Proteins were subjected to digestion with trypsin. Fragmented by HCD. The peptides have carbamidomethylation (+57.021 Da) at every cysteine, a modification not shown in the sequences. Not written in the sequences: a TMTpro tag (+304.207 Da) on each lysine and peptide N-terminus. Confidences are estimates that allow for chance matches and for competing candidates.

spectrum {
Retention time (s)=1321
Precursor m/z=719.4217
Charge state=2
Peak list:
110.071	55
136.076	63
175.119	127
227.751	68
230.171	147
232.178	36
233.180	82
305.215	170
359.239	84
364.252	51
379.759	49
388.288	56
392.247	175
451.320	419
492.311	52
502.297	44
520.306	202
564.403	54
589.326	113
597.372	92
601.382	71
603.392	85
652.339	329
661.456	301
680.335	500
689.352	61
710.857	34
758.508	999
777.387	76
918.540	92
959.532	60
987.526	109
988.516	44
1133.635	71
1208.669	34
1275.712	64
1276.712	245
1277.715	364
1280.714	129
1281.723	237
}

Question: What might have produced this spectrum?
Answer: SQCPPIK [99%]

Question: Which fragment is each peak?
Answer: 451.320 [y1] | 564.403 [y2] | 661.456 [y3] | 758.508 [y4] | 379.759 [y4++] | 918.540 [y5] | 392.247 [b1] | 520.306 [b2] | 680.335 [b3] | 777.387 [b4] | 987.526 [b6] | 502.297 [b2-H2O] | 364.252 [a1] | 492.311 [a2] | 652.339 [a3] | 959.532 [a6] | 305.215 [tag ion]

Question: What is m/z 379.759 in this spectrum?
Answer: The peak at m/z 379.759 belongs to y4++, i.e. the last 4 residues (PPIK), charge 2+.

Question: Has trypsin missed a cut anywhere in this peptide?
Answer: None were missed.

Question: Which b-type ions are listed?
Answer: b1, b2, b3, b4 and b6.

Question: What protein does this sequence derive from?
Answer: Ubiquitin-like modifier-activating enzyme 6 (UBA6, A0AVT1), residues 176 to 182.